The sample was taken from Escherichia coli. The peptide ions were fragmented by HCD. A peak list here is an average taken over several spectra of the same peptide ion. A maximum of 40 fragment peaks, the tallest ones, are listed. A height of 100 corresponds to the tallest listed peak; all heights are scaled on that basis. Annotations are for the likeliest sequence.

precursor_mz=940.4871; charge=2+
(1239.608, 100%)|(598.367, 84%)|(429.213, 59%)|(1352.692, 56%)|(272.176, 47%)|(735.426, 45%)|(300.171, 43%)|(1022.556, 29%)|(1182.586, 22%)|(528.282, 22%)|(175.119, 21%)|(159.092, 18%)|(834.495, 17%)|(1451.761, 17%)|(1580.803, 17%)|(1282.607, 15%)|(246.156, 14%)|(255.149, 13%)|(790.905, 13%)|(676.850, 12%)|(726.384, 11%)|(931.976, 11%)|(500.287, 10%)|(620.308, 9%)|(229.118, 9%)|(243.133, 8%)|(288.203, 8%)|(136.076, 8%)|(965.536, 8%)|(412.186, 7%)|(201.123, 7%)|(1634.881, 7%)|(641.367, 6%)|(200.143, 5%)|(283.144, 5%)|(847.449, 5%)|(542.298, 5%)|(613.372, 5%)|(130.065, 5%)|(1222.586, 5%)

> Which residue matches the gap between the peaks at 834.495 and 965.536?
gap=131.041; residue=methionine (M); residue mass=131.040

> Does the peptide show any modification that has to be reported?
Yes, this peptide has carbamidomethylation on C7.

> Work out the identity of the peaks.
175.119: y1, 288.203: y2, 598.367: y5, 735.426: y6, 834.495: y7, 965.536: y8, 1022.556: y9, 1182.586: y10, 1239.608: y11, 620.308: y11++, 1352.692: y12, 676.850: y12++, 1451.761: y13, 726.384: y13++, 1580.803: y14, 790.905: y14++, 847.449: y15++, 300.171: b2, 429.213: b3, 528.282: b4, 641.367: b5, 1282.607: b11, 1222.586: y11-NH3, 272.176: a2, 500.287: a4, 613.372: a5, 931.976: precursor-NH3++, 201.123: internal-EV-CO, 229.118: internal-EV, 243.133: internal-LE, 159.092: imm(W)

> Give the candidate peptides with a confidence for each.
{"WLEVLGC[Carbamidomethyl]GMVHPNVLR": "99%"}

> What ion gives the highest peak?
m/z 1239.608 is identified as y11, representing the last 11 residues (GCGMVHPNVLR), charge 1+.

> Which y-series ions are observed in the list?
y1, y2, y5, y6, y7, y8, y9, y10, y11, y12, y13, y14 and y15.